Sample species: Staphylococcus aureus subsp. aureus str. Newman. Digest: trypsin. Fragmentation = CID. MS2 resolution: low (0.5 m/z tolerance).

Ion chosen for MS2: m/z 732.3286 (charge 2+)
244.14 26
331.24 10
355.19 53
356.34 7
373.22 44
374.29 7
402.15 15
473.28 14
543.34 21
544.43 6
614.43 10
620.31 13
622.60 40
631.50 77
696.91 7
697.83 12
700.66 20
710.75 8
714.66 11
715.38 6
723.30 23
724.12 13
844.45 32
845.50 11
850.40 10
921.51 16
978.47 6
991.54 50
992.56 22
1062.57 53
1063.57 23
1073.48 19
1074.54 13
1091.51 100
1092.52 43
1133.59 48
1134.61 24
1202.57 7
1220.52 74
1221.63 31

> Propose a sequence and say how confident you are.
AMQAAM[Oxidation]DDAGIEPK
Confidence: confident, 99%

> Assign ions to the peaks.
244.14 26 y2
331.24 10 b3
355.19 53 none
356.34 7 none
373.22 44 y3
374.29 7 none
402.15 15 b4
473.28 14 b5
543.34 21 y5
544.43 6 y5 iso1
614.43 10 y6
620.31 13 b6
622.60 40 none
631.50 77 y12++
696.91 7 y13++
697.83 12 none
700.66 20 none
710.75 8 none
714.66 11 none
715.38 6 none
723.30 23 precursor-H2O++
724.12 13 none
844.45 32 y8
845.50 11 y8 iso1
850.40 10 b8
921.51 16 b9
978.47 6 b10
991.54 50 y9
992.56 22 y9 iso1
1062.57 53 y10
1063.57 23 y10 iso1
1073.48 19 b11-H2O
1074.54 13 b11-H2O iso1
1091.51 100 b11
1092.52 43 b11 iso1
1133.59 48 y11
1134.61 24 y11 iso1
1202.57 7 b12-H2O
1220.52 74 b12
1221.63 31 b12 iso1